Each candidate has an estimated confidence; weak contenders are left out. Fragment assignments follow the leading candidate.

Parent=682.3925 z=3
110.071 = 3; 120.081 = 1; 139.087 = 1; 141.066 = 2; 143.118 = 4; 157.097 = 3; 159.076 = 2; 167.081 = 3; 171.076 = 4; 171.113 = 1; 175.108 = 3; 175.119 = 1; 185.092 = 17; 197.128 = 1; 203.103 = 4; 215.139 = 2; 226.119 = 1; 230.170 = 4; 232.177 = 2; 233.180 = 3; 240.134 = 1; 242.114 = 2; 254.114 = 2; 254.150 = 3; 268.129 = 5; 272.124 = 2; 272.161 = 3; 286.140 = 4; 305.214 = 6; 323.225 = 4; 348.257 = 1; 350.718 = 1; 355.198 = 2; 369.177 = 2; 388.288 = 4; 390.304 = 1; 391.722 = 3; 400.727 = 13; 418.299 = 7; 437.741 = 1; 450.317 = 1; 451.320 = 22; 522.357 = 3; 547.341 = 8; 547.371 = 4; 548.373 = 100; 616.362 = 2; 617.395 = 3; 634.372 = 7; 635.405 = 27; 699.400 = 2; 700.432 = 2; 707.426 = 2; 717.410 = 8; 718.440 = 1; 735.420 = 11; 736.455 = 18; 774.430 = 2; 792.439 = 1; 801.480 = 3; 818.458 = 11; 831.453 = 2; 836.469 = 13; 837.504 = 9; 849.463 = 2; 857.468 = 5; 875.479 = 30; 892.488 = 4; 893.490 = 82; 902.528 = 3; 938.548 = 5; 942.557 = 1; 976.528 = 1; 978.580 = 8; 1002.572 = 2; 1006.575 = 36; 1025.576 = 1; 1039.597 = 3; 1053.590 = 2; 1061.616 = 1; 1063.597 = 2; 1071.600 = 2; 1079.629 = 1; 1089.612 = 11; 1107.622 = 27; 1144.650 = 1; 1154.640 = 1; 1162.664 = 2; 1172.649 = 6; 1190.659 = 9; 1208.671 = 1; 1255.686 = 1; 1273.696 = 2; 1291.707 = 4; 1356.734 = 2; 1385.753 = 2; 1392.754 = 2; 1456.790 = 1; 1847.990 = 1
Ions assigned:
y1+: 451.320
y2+: 548.373
y3+: 635.405
y4+: 736.455
y5+: 837.504
y6+: 938.548
y7+: 1039.597
b1+: 418.299
b2+: 547.341
b3+: 634.372
b4+: 735.420
b5+: 836.469
b6+: 893.490
b7+: 1006.575
b8+: 1107.622
b9+: 1208.671
y3-H2O+: 617.395
y4-H2O+: 718.440
b3-H2O+: 616.362
b4-H2O+: 717.410
b5-H2O+: 818.458
b6-H2O+: 875.479
b8-H2O+: 1089.612
b9-H2O+: 1190.659
b10-H2O+: 1291.707
b11-H2O+: 1392.754
a1+: 390.304
a4+: 707.426
a7+: 978.580
a8+: 1079.629
internal-TG-H2O: 141.066
internal-GI-CO: 143.118
internal-SP-CO: 157.097
internal-TG: 159.076
internal-SP-H2O: 167.081
internal-GI: 171.113
internal-TT-CO: 175.108
internal-SP: 185.092
internal-IT-H2O: 197.128
internal-TT: 203.103
internal-IT: 215.139
internal-TGI-H2O: 254.150
internal-TSP-H2O: 268.129
internal-TGI: 272.161
internal-TSP: 286.140
whole tag: 305.214
Matches:
- (tmtpro)-IESTTGITTTTSPK(tmtpro) (high)
PTMs: a TMTpro tag on the N-terminus and a TMTpro tag on K14
Theoretical neutral mass: 2044.1549 Da
Share of listed intensity explained: 81%
Bond coverage: 13 of 13
Source protein: RB1-inducible coiled-coil protein 1 (Rb1cc1, D3ZHK4)
Protein positions: 655-668
Neutral mass: 2044.156 Da
Residues the ladder does not order: none

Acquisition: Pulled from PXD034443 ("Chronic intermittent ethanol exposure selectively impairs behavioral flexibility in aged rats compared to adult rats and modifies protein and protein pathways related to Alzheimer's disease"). This sample is of Rattus norvegicus origin. Recorded for this sample: material: hippocampus; time: aged (70 weeks old at start); tmt mix: ethanol gavage and water gavage rats; fraction: 4. Peptides were produced with trypsin as the protease. Instrument of acquisition: Q Exactive HF.